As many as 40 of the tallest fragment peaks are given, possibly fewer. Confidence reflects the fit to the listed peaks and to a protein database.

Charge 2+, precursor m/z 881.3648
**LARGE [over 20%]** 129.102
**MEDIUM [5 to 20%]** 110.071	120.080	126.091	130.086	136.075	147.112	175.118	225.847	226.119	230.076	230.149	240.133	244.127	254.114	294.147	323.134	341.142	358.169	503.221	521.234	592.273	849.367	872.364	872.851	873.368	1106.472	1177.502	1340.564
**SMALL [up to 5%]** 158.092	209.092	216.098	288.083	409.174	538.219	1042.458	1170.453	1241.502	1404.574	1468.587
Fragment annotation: [(129.102, "y(1)-H2O+"), (849.367, "precursor-CH4SO++"), (294.147, "y(2)+"), (147.112, "y(1)+"), (521.234, "b(4)+"), (130.086, "y(1)-NH3+"), (230.149, "y(2)-CH4SO+"), (1177.502, "y(11)-CH4SO+"), (136.075, "imm. Y"), (358.169, "b(3)+"), (503.221, "b(4)-H2O+"), (872.851, "precursor-NH3++"), (1106.472, "y(10)-CH4SO+"), (592.273, "b(5)+"), (341.142, "b(3)-NH3+"), (230.076, "b(2)+"), (872.364, "precursor-H2O++"), (1340.564, "y(12)-CH4SO+"), (538.219, "y(4)+"), (1468.587, "b(13)+"), (1404.574, "y(12)+"), (1241.502, "y(11)+"), (1170.453, "y(10)+"), (409.174, "y(3)+")]
Potential peptides: {"NDKYAGEEGM[Oxidation]IEDM[Oxidation]K": 0.99}
Modified residues: oxidation on M10 and oxidation on M14; Chemical formula: C71H112N18O30S2; Calculated mass: 1760.7233 Da; Intensity explained: 70%; Bonds covered: 8 of 14; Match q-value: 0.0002; Order not fixed by the main ion series: N1-D2, G6-I11

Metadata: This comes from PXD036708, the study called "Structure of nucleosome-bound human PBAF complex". This sample is of Homo sapiens origin. Sample details: strain: Expi293F; material: purified recombinant PBAF complex bound to acetylated nucleosome; treatment: DSS cross-linking with ADP-BeF3. The protein sample was treated with trypsin for digestion. Peptides were fragmented with HCD and the spectra were recorded on Q Exactive.